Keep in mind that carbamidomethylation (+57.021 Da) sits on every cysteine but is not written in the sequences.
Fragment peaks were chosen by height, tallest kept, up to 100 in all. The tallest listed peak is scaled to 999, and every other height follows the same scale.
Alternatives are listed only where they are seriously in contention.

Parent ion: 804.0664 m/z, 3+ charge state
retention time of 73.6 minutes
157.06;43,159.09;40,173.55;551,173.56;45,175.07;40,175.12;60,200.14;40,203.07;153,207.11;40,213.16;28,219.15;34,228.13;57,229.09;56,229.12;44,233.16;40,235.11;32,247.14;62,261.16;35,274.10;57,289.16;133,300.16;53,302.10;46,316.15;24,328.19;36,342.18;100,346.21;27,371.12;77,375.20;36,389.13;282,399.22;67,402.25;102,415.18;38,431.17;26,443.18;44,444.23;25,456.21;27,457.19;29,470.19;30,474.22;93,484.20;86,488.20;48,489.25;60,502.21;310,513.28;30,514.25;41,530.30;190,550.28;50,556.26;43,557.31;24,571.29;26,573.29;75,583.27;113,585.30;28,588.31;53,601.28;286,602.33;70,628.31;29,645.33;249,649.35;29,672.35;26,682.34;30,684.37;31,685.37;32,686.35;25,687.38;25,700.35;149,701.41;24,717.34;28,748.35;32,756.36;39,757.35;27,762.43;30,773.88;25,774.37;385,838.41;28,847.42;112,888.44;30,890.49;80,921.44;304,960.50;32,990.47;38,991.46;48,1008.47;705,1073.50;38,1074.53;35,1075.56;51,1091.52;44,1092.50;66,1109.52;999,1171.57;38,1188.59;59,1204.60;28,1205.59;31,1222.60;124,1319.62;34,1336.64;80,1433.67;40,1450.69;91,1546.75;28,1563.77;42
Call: SDADLVVFLNNLTSFEDQLNR
Probability correct: 99%
Elemental formula: C105H164N28O37; Calculated monoisotopic mass: 2409.1812 Da; Error: -1.6 ppm; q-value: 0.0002; Order taken from the database: S1-D2
Peak assignments: 175.07 [a2], 175.12 [y1], 200.14 [int LN-CO], 203.07 [b2], 207.11 [int SF-CO], 213.16 [int LV], 219.15 [int VF-CO], 228.13 [int LN], 229.09 [int NN], 229.12 [int DL], 233.16 [int FL-CO], 235.11 [int SF], 247.14 [int VF], 261.16 [int FL], 274.10 [b3], 289.16 [y2], 300.16 [int ADL], 302.10 [int DAD], 328.19 [int DLV], 342.18 [int LNN], 346.21 [int VVF], 371.12 [b4-H2O], 375.20 [int FLN], 389.13 [b4], 399.22 [int ADLV], 402.25 [y3], 415.18 [int DADL], 474.22 [a5], 484.20 [b5-H2O], 489.25 [int FLNN], 502.21 [b5], 513.28 [y4-NH3], 530.30 [y4], 573.29 [a6], 583.27 [b6-H2O], 601.28 [b6], 628.31 [y5-NH3], 645.33 [y5], 672.35 [a7], 682.34 [b7-H2O], 700.35 [b7], 717.34 [y12-NH3^2], 756.36 [y6-H2O], 757.35 [y6-NH3], 773.88 [y13-NH3^2], 774.37 [y6], 847.42 [b8], 921.44 [y7], 960.50 [b9], 990.47 [y8-H2O], 991.46 [y8-NH3], 1008.47 [y8], 1091.52 [y9-H2O], 1092.50 [y9-NH3], 1109.52 [y9], 1171.57 [b11-NH3], 1188.59 [b11], 1204.60 [y10-H2O], 1205.59 [prec^2], 1222.60 [y10], 1319.62 [y11-NH3], 1336.64 [y11], 1433.67 [y12-NH3], 1450.69 [y12], 1546.75 [y13-NH3], 1563.77 [y13]

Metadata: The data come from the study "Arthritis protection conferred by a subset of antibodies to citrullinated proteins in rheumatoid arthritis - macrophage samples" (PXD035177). The sample under study is from Mus musculus. The sample: material: macrophage protein extract; treatment: LPS stimulation overnight; dose: 500 ng/ml LPS; extract: immunoprecipitation with biotinylated monoclonal antibody. Protein cleavage by trypsin. Mass spectrometer Orbitrap Fusion Lumos, fragmentation HCD.